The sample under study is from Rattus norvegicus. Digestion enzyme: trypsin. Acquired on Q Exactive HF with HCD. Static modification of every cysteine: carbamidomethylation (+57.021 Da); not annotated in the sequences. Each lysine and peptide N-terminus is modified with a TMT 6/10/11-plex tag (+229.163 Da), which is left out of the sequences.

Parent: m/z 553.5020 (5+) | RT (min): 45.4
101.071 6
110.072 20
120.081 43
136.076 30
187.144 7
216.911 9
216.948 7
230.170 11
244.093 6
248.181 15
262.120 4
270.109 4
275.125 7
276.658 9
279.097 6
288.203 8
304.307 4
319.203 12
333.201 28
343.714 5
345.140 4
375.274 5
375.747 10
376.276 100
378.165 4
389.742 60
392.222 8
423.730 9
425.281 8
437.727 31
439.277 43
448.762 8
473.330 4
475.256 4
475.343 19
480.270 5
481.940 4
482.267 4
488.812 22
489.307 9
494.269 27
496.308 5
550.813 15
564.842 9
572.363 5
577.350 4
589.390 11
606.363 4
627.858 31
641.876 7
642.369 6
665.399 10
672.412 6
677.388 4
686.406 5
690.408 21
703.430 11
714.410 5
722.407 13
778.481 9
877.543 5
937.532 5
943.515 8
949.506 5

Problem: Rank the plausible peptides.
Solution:
1. GAHGIIVVYDVTDQESFNNVK, 99%

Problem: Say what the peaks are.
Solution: y1 (376.276), y2 (475.343), y3 (589.390), y4 (703.430), y6 (937.532), b4 2+ (276.658), b5 (665.399), b5 2+ (333.201), b6 (778.481), b6 2+ (389.742), b7 (877.543), b7 2+ (439.277), b8 2+ (488.812), b10 2+ (627.858), b11 2+ (677.388), y3-NH3 (572.363), y4-NH3 (686.406), int(DQ) (244.093), int(FN) (262.120), int(YD) (279.097), int(TDQ) (345.140), int(VYD) (378.165), imm. Q (101.071), imm. H (110.072), imm. F (120.081), imm. Y (136.076), intact tag (230.170)

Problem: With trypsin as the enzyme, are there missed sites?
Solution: The peptide contains none.

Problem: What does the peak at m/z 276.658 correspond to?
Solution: m/z 276.658 is assigned as b4 2+, that is, the first 4 residues (GAHG), charge 2+.

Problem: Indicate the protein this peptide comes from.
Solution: Ras-related protein Rab-1A (Rab1A, Q6NYB7), residues 83 to 103 (other genes whose proteins hold it: 1).